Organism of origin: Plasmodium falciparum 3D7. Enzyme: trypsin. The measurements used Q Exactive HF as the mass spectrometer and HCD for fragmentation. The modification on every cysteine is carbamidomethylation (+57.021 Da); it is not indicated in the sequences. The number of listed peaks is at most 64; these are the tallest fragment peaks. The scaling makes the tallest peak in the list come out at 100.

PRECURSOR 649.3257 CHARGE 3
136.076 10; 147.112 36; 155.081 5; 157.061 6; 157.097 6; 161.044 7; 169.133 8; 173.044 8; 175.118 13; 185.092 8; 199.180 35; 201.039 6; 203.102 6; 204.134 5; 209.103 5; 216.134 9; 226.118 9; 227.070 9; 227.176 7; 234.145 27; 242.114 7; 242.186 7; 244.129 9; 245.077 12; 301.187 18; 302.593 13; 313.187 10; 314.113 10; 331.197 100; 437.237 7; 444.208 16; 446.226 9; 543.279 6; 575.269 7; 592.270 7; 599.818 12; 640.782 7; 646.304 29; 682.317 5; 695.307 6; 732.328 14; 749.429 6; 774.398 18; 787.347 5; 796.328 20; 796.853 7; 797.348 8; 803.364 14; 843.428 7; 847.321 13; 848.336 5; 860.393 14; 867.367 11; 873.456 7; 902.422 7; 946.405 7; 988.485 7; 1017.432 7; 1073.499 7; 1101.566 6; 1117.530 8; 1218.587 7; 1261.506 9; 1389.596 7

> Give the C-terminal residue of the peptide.
K, lysine.

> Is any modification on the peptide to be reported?
Negative.

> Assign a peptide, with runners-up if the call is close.
1. ILKDEETEDVKAEDPSK - 0.99

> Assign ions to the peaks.
147.112 (y1), 157.097 (y3-H2O^2+), 169.133 (b3-H2O^2+), 185.092 (internal-PS), 199.180 (a2), 216.134 (y2-H2O), 227.176 (b2), 234.145 (y2), 242.186 (internal-LK), 244.129 (internal-KD), 245.077 (internal-DE), 313.187 (y3-H2O), 331.197 (y3), 437.237 (y8^2+), 444.208 (internal-KAED), 446.226 (y4), 575.269 (y5), 646.304 (y6), 774.398 (y7), 787.347 (y14-H2O^2+), 860.393 (y15^2+), 988.485 (y9), 1073.499 (b9), 1117.530 (y10), 1218.587 (y11)

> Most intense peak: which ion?
What appears at m/z 331.197 is y3, namely the last 3 residues (PSK), charge 1+.

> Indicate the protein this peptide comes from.
Eukaryotic translation initiation factor 3 subunit G (PF3D7_0815600, Q8IAZ3), residues 151 to 167.

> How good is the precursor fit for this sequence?
Expected m/z 649.3249; deviation +1.3 ppm.